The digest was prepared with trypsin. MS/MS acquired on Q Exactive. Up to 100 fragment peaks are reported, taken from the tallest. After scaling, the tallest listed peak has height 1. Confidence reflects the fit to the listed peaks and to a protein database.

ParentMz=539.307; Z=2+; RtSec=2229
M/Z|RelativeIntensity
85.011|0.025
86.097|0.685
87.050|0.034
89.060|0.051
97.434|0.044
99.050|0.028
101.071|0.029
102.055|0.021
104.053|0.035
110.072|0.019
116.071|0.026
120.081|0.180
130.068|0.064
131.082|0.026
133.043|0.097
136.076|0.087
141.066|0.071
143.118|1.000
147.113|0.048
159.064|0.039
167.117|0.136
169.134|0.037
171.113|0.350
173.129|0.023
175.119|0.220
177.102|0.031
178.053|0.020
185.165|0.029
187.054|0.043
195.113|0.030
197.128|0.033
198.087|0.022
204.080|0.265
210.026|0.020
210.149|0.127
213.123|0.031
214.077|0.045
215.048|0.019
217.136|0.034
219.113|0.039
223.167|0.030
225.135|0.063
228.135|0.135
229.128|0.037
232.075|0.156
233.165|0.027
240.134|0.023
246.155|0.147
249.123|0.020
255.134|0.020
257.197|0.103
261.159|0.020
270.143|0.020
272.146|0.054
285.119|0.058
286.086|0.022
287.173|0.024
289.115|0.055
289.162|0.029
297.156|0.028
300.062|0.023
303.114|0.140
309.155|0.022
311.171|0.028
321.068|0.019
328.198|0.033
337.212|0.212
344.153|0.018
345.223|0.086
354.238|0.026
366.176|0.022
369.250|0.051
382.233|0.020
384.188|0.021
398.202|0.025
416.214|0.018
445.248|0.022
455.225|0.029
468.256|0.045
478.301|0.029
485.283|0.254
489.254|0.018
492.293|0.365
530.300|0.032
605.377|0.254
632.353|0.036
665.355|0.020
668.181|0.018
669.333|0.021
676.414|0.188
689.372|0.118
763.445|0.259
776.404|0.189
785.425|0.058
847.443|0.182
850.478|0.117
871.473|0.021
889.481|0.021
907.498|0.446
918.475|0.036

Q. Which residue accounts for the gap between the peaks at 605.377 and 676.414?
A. The two peaks differ by 71.037; this matches alanine (A), residue mass 71.037.

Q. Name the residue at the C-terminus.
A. R = arginine.

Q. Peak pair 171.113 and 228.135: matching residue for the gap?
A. The peaks are 57.022 apart, matching glycine (G) with residue mass 57.021.

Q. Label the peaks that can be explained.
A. {"y1 +R": 175.119, "y2 +A": 246.155, "y3 +V": 345.223, "y4 +F": 492.293, "y5 +I": 605.377, "y6 +A": 676.414, "y7 +S": 763.445, "y8 +S": 850.478, "y9 +G": 907.498, "b2 +GL": 171.113, "b3 +G": 228.135, "y2-NH3": 229.128, "y3-NH3": 328.198, "y9-H2O": 889.481, "y9-H2O^2+": 445.248, "b4-H2O": 297.156, "b5-H2O": 384.188, "b6-H2O": 455.225, "a2": 143.118, "precursor-H2O^2+": 530.300, "internal IF-CO": 233.165, "internal IF": 261.159, "immonium L/I": 86.097, "immonium F": 120.081}

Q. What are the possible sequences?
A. GLGSSAIFVAR (99%)

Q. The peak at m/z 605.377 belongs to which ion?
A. The peak at m/z 605.377 is y5: the last 5 residues (IFVAR), charge 1+.

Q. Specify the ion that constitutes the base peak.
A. Ion a2 is the peak at m/z 143.118: the first 2 residues (GL), charge 1+, minus CO.

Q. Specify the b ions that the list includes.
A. b2 and b3.

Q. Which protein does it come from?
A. Coatomer subunit alpha (LOC112283206, A9SK16, Physcomitrium patens), residues 413 to 423.